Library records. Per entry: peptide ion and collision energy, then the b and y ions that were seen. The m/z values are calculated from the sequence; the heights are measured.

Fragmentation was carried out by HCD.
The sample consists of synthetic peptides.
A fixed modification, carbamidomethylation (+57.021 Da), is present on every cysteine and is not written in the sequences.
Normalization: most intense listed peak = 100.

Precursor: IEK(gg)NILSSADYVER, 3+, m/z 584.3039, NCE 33
[175.119:15] "y1"
[243.134:9] "b2"
[300.161:2] "b4^2+"
[304.162:5] "y2"
[356.703:4] "b5^2+"
[403.230:12] "y3"
[413.245:3] "b6^2+"
[485.272:4] "b3"
[500.277:2] "b8^2+"
[566.293:38] "y4"
[599.315:11] "b4"
[681.320:44] "y5"
[712.399:32] "b5"
[752.357:28] "y6"
[825.483:4] "b6"
[839.389:38] "y7"
[926.421:100] "y8"
[1039.505:11] "y9"
[1152.589:2] "y10"
[1266.632:2] "y11"

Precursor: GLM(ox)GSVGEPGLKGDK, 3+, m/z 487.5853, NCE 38
[147.113:18] "y1"
[171.113:28] "b2"
[262.140:4] "y2"
[318.148:4] "b3"
[319.161:24] "y3"
[357.711:49] "y7^2+"
[447.256:23] "y4"
[450.743:8] "y9^2+"
[500.277:2] "y10^2+"
[560.340:9] "y5"
[572.304:2] "y12^2+"
[617.362:28] "y6"
[645.822:1] "y13^2+"
[714.414:100] "y7"
[843.457:4] "y8"
[900.479:29] "y9"
[999.547:7] "y10"
[1086.579:2] "y11"

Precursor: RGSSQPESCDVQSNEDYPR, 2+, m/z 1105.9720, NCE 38
[175.119:23] "y1"
[272.172:18] "y2"
[301.162:2] "b3"
[388.194:8] "b4"
[435.235:100] "y3"
[516.253:20] "b5"
[550.262:11] "y4"
[679.305:2] "y5"
[742.348:14] "b7"
[793.348:2] "y6"
[880.380:6] "y7"
[989.411:2] "b9"
[1008.438:3] "y8"
[1104.438:38] "b10"
[1107.506:29] "y9"
[1203.506:6] "b11"
[1222.533:2] "y10"
[1331.564:3] "b12"
[1469.596:5] "y12"
[1776.709:8] "b16"

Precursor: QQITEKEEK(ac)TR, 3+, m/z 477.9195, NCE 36
[175.119:27] "y1"
[257.124:3] "b2"
[276.167:15] "y2"
[416.730:37] "y6^2+"
[446.272:32] "y3"
[481.251:6] "y7^2+"
[531.775:23] "y8^2+"
[575.315:65] "y4"
[588.317:11] "y9^2+"
[704.357:100] "y5"
[832.452:36] "y6"
[961.495:11] "y7"
[1062.543:7] "y8"

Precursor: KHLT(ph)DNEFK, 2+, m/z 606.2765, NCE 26
[147.113:18] "y1"
[266.161:20] "b2"
[294.181:33] "y2"
[379.245:14] "b3"
[533.224:4] "b8^2+"
[537.267:21] "y4"
[542.229:100] "y8^2+"
[560.259:2] "b4"
[652.294:16] "y5"
[675.286:9] "b5"
[789.329:2] "b6"
[833.308:7] "y6"
[918.372:23] "b7"
[946.392:14] "y7"
[1065.440:13] "b8"
[1083.451:15] "y8"

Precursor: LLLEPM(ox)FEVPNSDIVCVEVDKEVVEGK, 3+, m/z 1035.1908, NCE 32
[147.113:11] "y1"
[204.134:23] "y2"
[227.175:100] "b2"
[333.177:22] "y3"
[340.259:33] "b3"
[432.245:19] "y4"
[469.302:13] "b4"
[531.314:5] "y5"
[660.356:10] "y6"
[695.848:7] "y12^2+"
[745.382:5] "y13^2+"
[788.451:19] "y7"
[903.478:19] "y8"
[989.501:5] "b8"
[1002.547:17] "y9"
[1008.501:88] "y18^2+"
[1058.036:22] "y19^2+"
[1088.570:12] "b9"
[1122.557:6] "y20^2+"
[1131.589:21] "y10"
[1196.091:10] "y21^2+"
[1230.658:13] "y11"
[1287.129:5] "b22^2+"
[1299.665:3] "b11"
[1318.135:20] "y23^2+"
[1390.688:29] "y12"
[1489.757:17] "y13"
[1602.841:4] "y14"

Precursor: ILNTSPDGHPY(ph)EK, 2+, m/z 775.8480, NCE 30
[147.113:24] "y1"
[227.175:31] "b2"
[341.218:16] "b3"
[511.703:9] "y8^2+"
[555.219:7] "y9^2+"
[616.238:78] "y4"
[662.764:30] "y11^2+"
[719.306:26] "y12^2+"
[810.318:33] "y6"
[925.345:5] "y7"
[935.458:9] "b9"
[1022.398:100] "y8"
[1109.430:35] "y9"
[1210.478:25] "y10"
[1324.521:37] "y11"

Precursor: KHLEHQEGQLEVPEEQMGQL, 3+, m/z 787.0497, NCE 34
[132.102:18] "y1"
[260.160:13] "y2"
[266.161:6] "b2"
[317.182:9] "y3"
[379.245:5] "b3"
[387.206:3] "b6^2+"
[448.222:4] "y4"
[451.728:4] "b7^2+"
[508.288:4] "b4"
[544.268:49] "b9^2+"
[576.281:2] "y5"
[600.810:39] "b10^2+"
[645.347:11] "b5"
[665.331:100] "b11^2+"
[714.865:76] "b12^2+"
[763.392:4] "b13^2+"
[773.405:7] "b6"
[827.913:10] "b14^2+"
[892.434:11] "b15^2+"
[902.448:8] "b7"
[931.419:8] "y8"
[956.463:8] "b16^2+"
[959.469:6] "b8"
[1050.494:4] "b18^2+"
[1087.528:11] "b9"
[1200.612:5] "b10"
[1329.655:12] "b11"
[1428.723:17] "b12"

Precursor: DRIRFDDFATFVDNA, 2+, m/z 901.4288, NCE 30
[204.098:4] "y2"
[459.725:18] "b7^2+"
[568.778:4] "b9^2+"
[619.302:7] "b10^2+"
[692.836:11] "b11^2+"
[742.370:18] "b12^2+"
[799.884:100] "b13^2+"
[803.416:18] "b6"
[843.915:25] "y14^2+"
[856.905:14] "b14^2+"
[884.415:11] "y8"
[918.443:21] "b7"

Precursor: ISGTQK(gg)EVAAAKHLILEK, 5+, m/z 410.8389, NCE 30
[147.113:39] "y1"
[201.123:27] "b2"
[258.145:28] "b3"
[276.155:24] "y2"
[341.550:4] "y9^3+"
[359.193:4] "b4"
[365.229:8] "y10^3+"
[376.737:24] "y6^2+"
[389.239:33] "y3"
[440.784:12] "y7^2+"
[476.303:24] "y8^2+"
[479.260:5] "b13^3+"
[487.251:4] "b5"
[502.324:19] "y4"
[511.821:61] "y9^2+"
[521.979:4] "y13^3+"
[547.340:100] "y10^2+"
[596.874:28] "y11^2+"
[615.408:20] "y5"
[661.396:13] "y12^2+"
[718.386:2] "b13^2+"
[752.466:45] "y6"
[880.561:8] "y7"
[951.599:7] "y8"
[1022.636:5] "y9"
[1093.673:3] "y10"

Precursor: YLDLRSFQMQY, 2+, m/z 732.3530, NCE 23
[182.081:15] "y1"
[277.155:22] "b2"
[310.140:33] "y2"
[392.182:17] "b3"
[441.180:23] "y3"
[512.267:14] "b8^2+"
[569.239:8] "y4"
[577.787:25] "b9^2+"
[641.816:100] "b10^2+"
[650.821:4] "y10^2+"
[661.367:14] "b5"
[716.307:3] "y5"
[748.399:7] "b6"
[803.339:4] "y6"
[895.467:23] "b7"
[959.440:9] "y7"
[1023.526:71] "b8"
[1072.524:7] "y8"
[1154.566:71] "b9"
[1187.551:29] "y9"
[1282.625:11] "b10"